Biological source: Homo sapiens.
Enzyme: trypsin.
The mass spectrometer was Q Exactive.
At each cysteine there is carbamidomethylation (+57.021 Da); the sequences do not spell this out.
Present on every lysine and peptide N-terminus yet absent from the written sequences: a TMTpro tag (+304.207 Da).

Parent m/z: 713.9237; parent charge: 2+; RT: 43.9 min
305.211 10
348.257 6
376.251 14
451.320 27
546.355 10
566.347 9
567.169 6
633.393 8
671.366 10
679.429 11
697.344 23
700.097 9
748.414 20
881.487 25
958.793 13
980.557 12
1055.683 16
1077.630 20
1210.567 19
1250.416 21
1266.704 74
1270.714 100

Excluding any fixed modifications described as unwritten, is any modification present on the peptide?
No.

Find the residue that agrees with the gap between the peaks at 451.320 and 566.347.
Delta = 115.027; match: aspartate (D) (residue mass 115.027).

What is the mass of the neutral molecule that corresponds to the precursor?
(m/z − 1.00728) × 2 = 1425.833 Da.

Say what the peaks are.
451.320: y1 | 566.347: y2 | 679.429: y3 | 881.487: y5 | 980.557: y6 | 376.251: b1 | 546.355: b3 | 633.393: b4 | 748.414: b5 | 348.257: a1

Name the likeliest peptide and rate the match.
* AAVSDLDK - secure, 99%

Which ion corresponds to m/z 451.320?
The m/z 451.320 peak is y1, meaning the last residue (K), charge 1+.

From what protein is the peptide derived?
Zinc finger FYVE domain-containing protein 16 (ZFYVE16, Q7Z3T8), residues 7 to 14.